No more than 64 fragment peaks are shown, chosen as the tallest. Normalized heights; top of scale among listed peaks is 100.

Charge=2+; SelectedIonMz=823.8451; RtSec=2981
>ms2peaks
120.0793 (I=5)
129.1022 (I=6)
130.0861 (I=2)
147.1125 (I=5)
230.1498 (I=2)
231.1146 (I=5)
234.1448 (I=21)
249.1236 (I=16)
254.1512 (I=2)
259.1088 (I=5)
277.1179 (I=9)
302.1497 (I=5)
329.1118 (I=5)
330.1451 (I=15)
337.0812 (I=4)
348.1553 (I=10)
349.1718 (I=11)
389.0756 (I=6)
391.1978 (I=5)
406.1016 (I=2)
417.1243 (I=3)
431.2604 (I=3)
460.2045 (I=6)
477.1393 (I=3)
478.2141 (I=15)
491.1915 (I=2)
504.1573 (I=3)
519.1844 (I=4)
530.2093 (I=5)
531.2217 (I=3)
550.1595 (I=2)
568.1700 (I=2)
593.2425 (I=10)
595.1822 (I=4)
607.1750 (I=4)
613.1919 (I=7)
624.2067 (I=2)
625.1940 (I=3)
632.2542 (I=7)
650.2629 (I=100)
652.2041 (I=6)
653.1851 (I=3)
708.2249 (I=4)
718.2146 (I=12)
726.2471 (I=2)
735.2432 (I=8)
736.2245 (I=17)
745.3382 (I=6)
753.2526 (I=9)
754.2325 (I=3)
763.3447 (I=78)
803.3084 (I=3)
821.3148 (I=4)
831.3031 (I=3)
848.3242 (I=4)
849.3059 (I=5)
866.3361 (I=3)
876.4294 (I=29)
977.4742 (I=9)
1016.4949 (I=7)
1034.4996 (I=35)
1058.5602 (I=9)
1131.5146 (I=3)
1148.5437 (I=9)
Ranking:
1) EFAC[Trioxidation]NGTIIGDEDSK	90%
Molecular formula: C66H103N17O30S; Mass error: -1.3 ppm; Cleavages seen: 13 of 14; Source protein: SUI1 domain-containing protein (SMACR_05425, A0A8S8ZEB6); Protein's organism: Sordaria macrospora
Labelled peaks:
| m/z | ion |
|---|---|
| 120.0793 | imm. F |
| 129.1022 | y1-H2O |
| 130.0861 | y1-NH3 |
| 147.1125 | y1 |
| 234.1448 | y2 |
| 249.1236 | a2 |
| 259.1088 | b2-H2O |
| 277.1179 | b2 |
| 330.1451 | b3-H2O |
| 337.0812 | int AC[Trioxidation]N |
| 348.1553 | b3 |
| 349.1718 | y3 |
| 417.1243 | int GDED |
| 460.2045 | y4-H2O |
| 478.2141 | y4 |
| 593.2425 | y5 |
| 595.1822 | b5-H2O |
| 613.1919 | b5 |
| 632.2542 | y6-H2O |
| 650.2629 | y6 |
| 652.2041 | b6-H2O |
| 653.1851 | b6-NH3 |
| 745.3382 | y7-H2O |
| 753.2526 | b7-H2O |
| 754.2325 | b7-NH3 |
| 763.3447 | y7 |
| 866.3361 | b8-H2O |
| 876.4294 | y8 |
| 977.4742 | y9 |
| 1016.4949 | y10-H2O |
| 1034.4996 | y10 |
| 1131.5146 | y11-NH3 |
| 1148.5437 | y11 |

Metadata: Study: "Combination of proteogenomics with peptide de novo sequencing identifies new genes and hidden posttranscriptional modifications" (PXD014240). Species of origin: Sordaria macrospora. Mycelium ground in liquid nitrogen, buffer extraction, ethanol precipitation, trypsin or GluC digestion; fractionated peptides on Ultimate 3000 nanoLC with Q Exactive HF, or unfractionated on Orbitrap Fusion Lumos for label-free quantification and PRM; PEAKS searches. Experimental condition: strain: R19027 (wild type); genotype: wild type; genome: PRJNA391581; material: mycelium; time: 7 days; medium: BMM liquid medium; method: trypsin digestion, pH 8. Proteolysis: trypsin.